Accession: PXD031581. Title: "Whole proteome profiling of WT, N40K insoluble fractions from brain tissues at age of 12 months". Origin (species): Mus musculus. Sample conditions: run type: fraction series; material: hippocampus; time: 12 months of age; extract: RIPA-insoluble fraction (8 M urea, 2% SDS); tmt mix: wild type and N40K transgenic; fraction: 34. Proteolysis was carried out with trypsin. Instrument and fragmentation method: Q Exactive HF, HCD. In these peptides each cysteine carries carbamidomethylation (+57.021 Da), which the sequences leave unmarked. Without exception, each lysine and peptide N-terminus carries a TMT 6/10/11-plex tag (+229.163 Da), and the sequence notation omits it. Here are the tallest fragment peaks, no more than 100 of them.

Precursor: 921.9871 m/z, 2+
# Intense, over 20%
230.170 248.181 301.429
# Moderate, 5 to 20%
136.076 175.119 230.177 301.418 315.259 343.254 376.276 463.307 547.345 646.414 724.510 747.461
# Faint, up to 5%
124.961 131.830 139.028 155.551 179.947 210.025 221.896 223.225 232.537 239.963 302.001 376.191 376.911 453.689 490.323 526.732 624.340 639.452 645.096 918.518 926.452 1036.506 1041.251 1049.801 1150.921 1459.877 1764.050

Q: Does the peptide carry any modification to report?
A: Nope.

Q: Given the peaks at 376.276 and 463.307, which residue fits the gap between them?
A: The step is 87.031; serine (S) has residue mass 87.032 and matches it.

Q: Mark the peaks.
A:
376.28 y(1)
463.31 y(2)
343.25 b(1)
490.32 b(2)
547.35 b(3)
646.41 b(4)
747.46 b(5)
918.52 b(7)
315.26 a(1)
230.17 cleaved tag

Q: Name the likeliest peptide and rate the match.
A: LFGVTGNCAACSK (prob. 99%)

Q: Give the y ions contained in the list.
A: y1 and y2.

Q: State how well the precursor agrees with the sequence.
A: That is an error of +3.4 ppm, since the calculated m/z is 921.9840.

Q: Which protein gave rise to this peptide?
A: LIM domain only protein 3 (Lmo3, Q8BZL8), residues 70 to 82.

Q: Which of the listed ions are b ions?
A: b1, b2, b3, b4, b5 and b7.